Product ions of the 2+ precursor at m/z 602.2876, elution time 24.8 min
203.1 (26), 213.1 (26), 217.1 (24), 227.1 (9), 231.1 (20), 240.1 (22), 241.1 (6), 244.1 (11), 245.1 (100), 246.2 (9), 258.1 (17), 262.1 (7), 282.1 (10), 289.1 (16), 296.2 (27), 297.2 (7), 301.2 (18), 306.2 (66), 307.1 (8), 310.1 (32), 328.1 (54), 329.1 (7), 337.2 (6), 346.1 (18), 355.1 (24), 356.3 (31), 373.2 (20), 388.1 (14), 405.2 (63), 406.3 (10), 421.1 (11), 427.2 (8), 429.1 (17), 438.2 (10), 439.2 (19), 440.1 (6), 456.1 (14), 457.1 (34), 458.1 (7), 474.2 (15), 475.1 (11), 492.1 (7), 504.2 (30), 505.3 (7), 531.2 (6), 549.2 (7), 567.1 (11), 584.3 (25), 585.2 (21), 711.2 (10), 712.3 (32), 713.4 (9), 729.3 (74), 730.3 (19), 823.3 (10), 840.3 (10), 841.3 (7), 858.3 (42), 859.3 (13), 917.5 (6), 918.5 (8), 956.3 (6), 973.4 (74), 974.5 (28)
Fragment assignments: 306.2 [y(2)] | 405.2 [y(3)] | 504.2 [y(4)] | 301.2 [y(5)^2] | 729.3 [y(6)] | 858.3 [y(7)] | 973.4 [y(8)] | 231.1 [b(2)] | 346.1 [b(3)] | 289.1 [y(2)-NH3] | 388.1 [y(3)-NH3] | 584.3 [y(5)-NH3] | 840.3 [y(7)-H2O] | 956.3 [y(8)-NH3] | 213.1 [b(2)-H2O] | 328.1 [b(3)-H2O] | 457.1 [b(4)-H2O] | 203.1 [a(2)] | 406.3 [y(3) iso1] | 458.1 [b(4)-H2O iso1] | 505.3 [y(4) iso1] | 730.3 [y(6) iso1] | 859.3 [y(7) iso1] | 974.5 [y(8) iso1]
Peptide matches:
#1 ETDEQPVVMR [0.99]
Mods: none
Formula: C49H82N14O19S
Theoretical neutral mass: 1202.5601 Da
Error: +0.4 ppm
Explained intensity: 53%
Bonds covered: 7 of 9
Protein match: Glutamine--fructose-6-phosphate aminotransferase [isomerizing] (glmS, P0CI73)
Stretches of unproven order: E1-T2, M9-R10

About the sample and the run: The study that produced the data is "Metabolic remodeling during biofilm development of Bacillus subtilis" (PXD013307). Taxonomy: Bacillus subtilis subsp. subtilis NCIB 3610 = ATCC 6051 = DSM 10. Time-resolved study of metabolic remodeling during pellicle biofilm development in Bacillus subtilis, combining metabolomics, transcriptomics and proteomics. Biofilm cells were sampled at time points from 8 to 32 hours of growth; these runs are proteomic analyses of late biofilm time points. Experimental condition: strain: NCIB 3610; material: pellicle biofilm cells; time: 28 h. Protease used: trypsin. Acquired with HCD fragmentation. Low-resolution MS/MS; allow 0.5 m/z on fragment masses.